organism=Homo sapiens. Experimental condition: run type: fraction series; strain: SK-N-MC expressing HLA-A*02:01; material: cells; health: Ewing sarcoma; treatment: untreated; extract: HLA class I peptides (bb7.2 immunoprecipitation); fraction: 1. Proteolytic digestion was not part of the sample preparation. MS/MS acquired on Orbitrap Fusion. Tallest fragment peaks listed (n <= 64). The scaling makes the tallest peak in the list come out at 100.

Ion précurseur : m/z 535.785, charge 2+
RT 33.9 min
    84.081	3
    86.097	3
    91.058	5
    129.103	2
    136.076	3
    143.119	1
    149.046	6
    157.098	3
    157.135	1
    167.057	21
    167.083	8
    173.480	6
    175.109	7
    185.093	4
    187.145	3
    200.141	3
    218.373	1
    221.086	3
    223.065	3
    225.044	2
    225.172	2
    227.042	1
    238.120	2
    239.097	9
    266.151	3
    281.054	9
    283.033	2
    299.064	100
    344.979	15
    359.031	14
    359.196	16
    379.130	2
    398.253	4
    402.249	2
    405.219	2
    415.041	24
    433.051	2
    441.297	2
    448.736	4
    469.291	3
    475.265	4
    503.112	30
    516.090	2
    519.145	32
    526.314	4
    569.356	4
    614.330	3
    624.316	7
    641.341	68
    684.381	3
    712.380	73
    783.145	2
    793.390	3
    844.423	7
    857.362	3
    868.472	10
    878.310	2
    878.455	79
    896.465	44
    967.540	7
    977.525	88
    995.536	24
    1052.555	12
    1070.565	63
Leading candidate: RLQAGDAPSVG
Confidence: 99%
Modified residues: none; Formula: C44H75N15O16; Calculated monoisotopic mass: 1069.5516 Da; Backbone bonds with an ion: 8 of 10; Protein: Neuron navigator 1 (NAV1, Q8NEY1); Organism: Homo sapiens; Stretches of unproven order: R1-Q3
Identified fragments:
    84.081	3 none
    86.097	3 imm L/I
    91.058	5 none
    129.103	2 none
    136.076	3 none
    143.119	1 none
    149.046	6 none
    157.098	3 y2-H2O
    157.135	1 none
    167.057	21 none
    167.083	8 internal PS-H2O
    173.480	6 none
    175.109	7 y2
    185.093	4 internal PS
    187.145	3 none
    200.141	3 none
    218.373	1 none
    221.086	3 none
    223.065	3 none
    225.044	2 none
    225.172	2 none
    227.042	1 none
    238.120	2 none
    239.097	9 none
    266.151	3 none
    281.054	9 none
    283.033	2 none
    299.064	100 none
    344.979	15 none
    359.031	14 none
    359.196	16 y4
    379.130	2 none
    398.253	4 b3
    402.249	2 none
    405.219	2 b8 2+
    415.041	24 none
    433.051	2 none
    441.297	2 a4
    448.736	4 b9 2+
    469.291	3 b4
    475.265	4 none
    503.112	30 none
    516.090	2 none
    519.145	32 none
    526.314	4 b5
    569.356	4 none
    614.330	3 none
    624.316	7 b6-NH3
    641.341	68 b6
    684.381	3 a7
    712.380	73 b7
    783.145	2 none
    793.390	3 none
    844.423	7 none
    857.362	3 none
    868.472	10 a9
    878.310	2 none
    878.455	79 b9-H2O
    896.465	44 b9
    967.540	7 a10
    977.525	88 b10-H2O
    995.536	24 b10
    1052.555	12 none
    1070.565	63 precursor